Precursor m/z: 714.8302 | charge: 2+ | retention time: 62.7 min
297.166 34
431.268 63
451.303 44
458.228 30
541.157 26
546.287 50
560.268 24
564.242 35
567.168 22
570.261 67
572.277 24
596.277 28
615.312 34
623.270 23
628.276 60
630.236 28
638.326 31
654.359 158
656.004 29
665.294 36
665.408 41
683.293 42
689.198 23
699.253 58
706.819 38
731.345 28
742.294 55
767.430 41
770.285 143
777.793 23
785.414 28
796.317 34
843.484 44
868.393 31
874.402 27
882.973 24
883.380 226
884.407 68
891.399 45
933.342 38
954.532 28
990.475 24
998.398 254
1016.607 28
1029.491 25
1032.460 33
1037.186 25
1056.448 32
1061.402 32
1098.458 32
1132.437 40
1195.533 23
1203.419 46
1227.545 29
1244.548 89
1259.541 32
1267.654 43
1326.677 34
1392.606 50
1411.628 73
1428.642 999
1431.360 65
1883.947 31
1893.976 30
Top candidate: LAPDYDALDVANK and an aluminium ion in place of three protons (+23.958 Da), position not fixed by the fragments (90%)
Protein: Large ribosomal subunit protein uL23 (RPL23A, P62750)
Position in protein: 140-152
Organism: Homo sapiens
Marked peaks: 431.27 y4, 546.29 y5, 560.27 b5, 699.25 b6, 742.29 a7, 770.29 b7, 883.38 b8, 998.40 b9, 1032.46 y9, 1244.55 y11

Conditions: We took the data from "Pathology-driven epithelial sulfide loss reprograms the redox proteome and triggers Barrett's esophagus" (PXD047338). Species of origin: Homo sapiens. Conditions of this sample: material: esophageal biopsy. Digestion protease: trypsin. For these measurements the instrument was timsTOF Pro 2.